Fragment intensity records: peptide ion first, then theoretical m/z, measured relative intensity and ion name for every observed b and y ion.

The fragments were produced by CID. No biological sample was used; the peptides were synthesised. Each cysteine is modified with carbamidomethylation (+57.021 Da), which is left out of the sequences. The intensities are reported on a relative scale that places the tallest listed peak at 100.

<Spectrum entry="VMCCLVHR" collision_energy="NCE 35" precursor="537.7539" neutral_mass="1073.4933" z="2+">
<m_z>175.119 231.116 312.178 342.684 391.147 411.246 422.699 450.698 488.220 524.330 551.177 664.262 684.361 763.330 844.392 900.389 975.432</m_z>
<i>12 9 34 1 9 26 100 1 58 15 1 10 39 11 89 26 4</i>
<label>"y_1" "b_2" "y_2" "y_5++" "b_3" "y_3" "y_6++" "b_7++" "y_7++" "y_4" "b_4" "b_5" "y_5" "b_6" "y_6" "b_7" "y_7"</label>
</Spectrum>

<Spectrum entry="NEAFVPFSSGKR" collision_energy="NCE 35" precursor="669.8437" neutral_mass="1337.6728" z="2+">
<m_z>244.093 303.214 315.130 341.188 360.235 389.714 439.248 447.267 462.198 512.782 534.299 548.301 561.267 582.788 612.822 658.320 681.368 778.421 805.388 877.489 892.420 979.452 1024.557 1036.473 1095.595 1164.568 1224.637</m_z>
<i>11 1 22 1 1 3 1 1 20 2 6 15 16 1 2 1 2 100 1 25 1 1 14 1 7 1 1</i>
<label>"b_2" "y_2" "b_3" "y_6++" "y_3" "y_7++" "y_8++" "y_4" "b_4" "y_9++" "y_5" "y_10++" "b_5" "b_11++" "y_11++" "b_6" "y_6" "y_7" "b_7" "y_8" "b_8" "b_9" "y_9" "b_10" "y_10" "b_11" "y_11"</label>
</Spectrum>

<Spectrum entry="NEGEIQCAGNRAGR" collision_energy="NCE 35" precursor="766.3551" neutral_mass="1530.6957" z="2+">
<m_z>232.140 244.093 301.114 303.178 351.194 430.157 431.209 459.279 495.238 543.241 551.780 573.322 615.270 616.302 630.343 644.812 650.789 671.299 679.299 701.380 709.334 831.330 861.411 902.367 959.389 989.469 1073.432 1102.553 1229.533 1231.596 1288.618 1300.570 1357.591 1417.660</m_z>
<i>1 3 2 5 1 7 2 1 3 4 40 1 1 1 3 100 1 2 1 4 6 1 3 1 1 2 1 1 4 1 1 1 5 1</i>
<label>"y_2" "b_2" "b_3" "y_3" "y_7++" "b_4" "y_8++" "y_4" "y_9++" "b_5" "y_10++" "y_5" "b_11++" "y_11++" "y_6" "y_12++" "b_12++" "b_6" "b_13++" "y_7" "y_13++" "b_7" "y_8" "b_8" "b_9" "y_9" "b_10" "y_10" "b_11" "y_11" "y_12" "b_12" "b_13" "y_13"</label>
</Spectrum>

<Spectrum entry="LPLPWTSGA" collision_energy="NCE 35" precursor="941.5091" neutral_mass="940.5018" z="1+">
<m_z>324.228 335.156 421.281 521.235 607.360 618.288 708.408 731.372 795.440 828.425 852.461</m_z>
<i>2 1 1 2 13 100 8 18 5 9 8</i>
<label>"b_3" "y_4" "b_4" "y_5" "b_5" "y_6" "b_6" "y_7" "b_7" "y_8" "b_8"</label>
</Spectrum>

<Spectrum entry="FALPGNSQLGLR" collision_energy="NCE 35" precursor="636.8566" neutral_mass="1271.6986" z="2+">
<m_z>219.113 288.203 332.197 345.224 394.225 422.735 429.250 458.309 471.262 486.271 527.804 563.322 586.367 600.314 673.399 687.346 787.442 815.405 844.464 928.489 941.516 985.510 1054.600 1098.594 1125.637</m_z>
<i>7 1 8 2 1 1 1 2 100 1 31 1 1 1 2 1 1 1 2 2 50 1 1 2 1</i>
<label>"b_2" "y_2" "b_3" "y_3" "y_7++" "y_8++" "b_4" "y_4" "y_9++" "b_5" "y_10++" "y_11++" "y_5" "b_6" "y_6" "b_7" "y_7" "b_8" "y_8" "b_9" "y_9" "b_10" "y_10" "b_11" "y_11"</label>
</Spectrum>

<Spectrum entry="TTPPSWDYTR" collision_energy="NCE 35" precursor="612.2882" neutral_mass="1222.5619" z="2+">
<m_z>175.119 203.103 276.167 300.155 397.208 414.188 439.230 484.240 511.241 554.257 561.764 670.320 740.336 785.346 827.368 924.421 948.410 1021.474 1049.457 1122.521</m_z>
<i>1 1 1 1 1 1 1 1 100 1 2 1 1 1 1 1 1 5 1 1</i>
<label>"y_1" "b_2" "y_2" "b_3" "b_4" "y_6++" "y_3" "b_5" "y_8++" "y_4" "y_9++" "b_6" "y_5" "b_7" "y_6" "y_7" "b_8" "y_8" "b_9" "y_9"</label>
</Spectrum>

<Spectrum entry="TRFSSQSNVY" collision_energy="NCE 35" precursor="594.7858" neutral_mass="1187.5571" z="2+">
<m_z>182.081 258.156 281.150 395.193 397.693 405.224 454.715 482.225 492.257 504.249 544.262 579.289 610.283 697.315 707.347 784.347 794.379 908.422 931.416 1007.490</m_z>
<i>3 2 3 1 1 1 6 7 2 100 1 1 1 1 5 1 2 8 2 13</i>
<label>"y_1" "b_2" "y_2" "y_3" "b_7++" "b_3" "b_8++" "y_4" "b_4" "b_9++" "y_9++" "b_5" "y_5" "y_6" "b_6" "y_7" "b_7" "b_8" "y_8" "b_9"</label>
</Spectrum>

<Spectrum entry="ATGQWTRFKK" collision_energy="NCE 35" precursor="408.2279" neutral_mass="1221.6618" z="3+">
<m_z>147.113 173.092 230.114 275.208 289.692 340.216 358.172 422.276 433.256 474.738 497.285 525.796 538.785 544.251 576.320 578.377 645.299 679.425 801.400 865.504 948.469 993.563</m_z>
<i>3 11 1 1 1 1 3 1 4 1 3 100 6 1 16 1 1 1 1 1 1 1</i>
<label>"y_1" "b_2" "b_3" "y_2" "y_4++" "y_5++" "b_4" "y_3" "y_6++" "b_8++" "y_7++" "y_8++" "b_9++" "b_5" "y_9++" "y_4" "b_6" "y_5" "b_7" "y_6" "b_8" "y_7"</label>
</Spectrum>

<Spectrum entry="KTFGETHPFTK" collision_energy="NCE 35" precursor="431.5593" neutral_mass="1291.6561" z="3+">
<m_z>147.113 189.113 198.118 230.150 246.644 248.160 282.145 315.174 332.669 365.698 377.218 395.229 401.198 434.240 449.725 458.730 492.282 523.259 532.264 563.282 573.783 582.788 629.341 664.330 730.388 801.389 859.431 898.442 916.452 1045.510 1063.521</m_z>
<i>7 1 1 3 20 5 1 7 1 55 1 4 25 1 3 15 69 11 39 19 23 100 5 4 4 5 1 1 9 1 1</i>
<label>"y_1" "b_3++" "y_3++" "b_2" "y_4++" "y_2" "b_5++" "y_5++" "b_6++" "y_6++" "b_3" "y_3" "b_7++" "b_4" "b_8++" "y_8++" "y_4" "b_9++" "y_9++" "b_5" "b_10++" "y_10++" "y_5" "b_6" "y_6" "b_7" "y_7" "b_8" "y_8" "b_9" "y_9"</label>
</Spectrum>

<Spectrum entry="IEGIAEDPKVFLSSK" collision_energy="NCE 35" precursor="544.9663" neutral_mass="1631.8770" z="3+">
<m_z>217.634 234.145 243.134 291.168 300.155 321.177 340.703 404.750 413.239 434.261 453.276 477.251 484.277 510.790 575.311 581.329 600.319 610.830 613.319 667.372 680.398 695.882 700.377 728.346 743.893 760.404 808.493 825.399 905.545 953.494 1020.572 1052.562 1149.615 1199.631 1220.652 1312.715</m_z>
<i>1 1 17 1 3 1 1 1 3 1 65 1 1 2 3 1 1 17 1 2 2 100 1 15 1 33 1 1 2 1 1 1 1 1 1 1</i>
<label>"y_4++" "y_2" "b_2" "y_5++" "b_3" "y_3" "y_6++" "y_7++" "b_4" "y_4" "y_8++" "b_9++" "b_5" "y_9++" "y_10++" "y_5" "b_11++" "y_11++" "b_6" "y_12++" "y_6" "y_13++" "b_13++" "b_7" "b_14++" "y_14++" "y_7" "b_8" "y_8" "b_9" "y_9" "b_10" "y_10" "b_11" "y_11" "b_12"</label>
</Spectrum>

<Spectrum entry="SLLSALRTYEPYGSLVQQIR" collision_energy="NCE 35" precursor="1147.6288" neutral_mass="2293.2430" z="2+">
<m_z>401.239 416.262 472.277 544.320 580.825 585.361 616.338 643.389 645.346 726.380 741.462 756.473 769.896 777.402 826.438 842.509 843.505 855.452 900.526 911.994 947.513 991.029 1004.031 1005.573 1047.571 1060.573 1063.589 1134.615 1160.642 1231.668 1289.685 1394.731 1451.753 1452.748 1538.785 1553.796 1651.869 1709.897 1750.937 1822.981 1878.996 1894.018 1981.050</m_z>
<i>1 1 3 3 1 3 1 4 1 2 11 5 1 1 3 5 6 4 12 2 6 4 2 11 3 3 5 67 100 3 18 8 6 22 6 29 7 1 13 1 7 1 1</i>
<label>"b_4" "y_3" "b_5" "y_4" "y_10++" "b_6" "b_11++" "y_5" "y_11++" "b_13++" "b_7" "y_6" "b_14++" "y_13++" "b_15++" "b_8" "y_7" "y_14++" "y_8" "y_15++" "y_16++" "y_17++" "b_18++" "b_9" "y_18++" "b_19++" "y_9" "b_10" "y_10" "b_11" "y_11" "b_12" "b_13" "y_12" "b_14" "y_13" "b_15" "y_14" "b_16" "y_15" "b_17" "y_16" "y_17"</label>
</Spectrum>

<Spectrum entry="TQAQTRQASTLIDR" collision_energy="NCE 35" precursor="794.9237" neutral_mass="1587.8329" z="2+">
<m_z>230.114 290.146 301.151 388.219 403.230 429.209 443.230 452.248 486.746 516.314 530.257 530.299 537.270 617.362 644.852 650.354 680.371 686.358 704.394 707.868 744.400 775.431 814.417 885.454 903.489 972.486 1073.533 1160.638 1186.617 1288.697 1299.702 1414.729 1487.792</m_z>
<i>2 6 3 1 8 6 6 2 4 13 5 5 10 11 5 7 4 23 14 3 4 14 1 11 18 5 5 2 10 1 7 100 1</i>
<label>"b_2" "y_2" "b_3" "y_7++" "y_3" "b_4" "b_8++" "y_8++" "b_9++" "y_4" "b_5" "y_9++" "b_10++" "y_5" "y_11++" "b_12++" "y_12++" "b_6" "y_6" "b_13++" "y_13++" "y_7" "b_7" "b_8" "y_8" "b_9" "b_10" "y_10" "b_11" "y_11" "b_12" "b_13" "y_13"</label>
</Spectrum>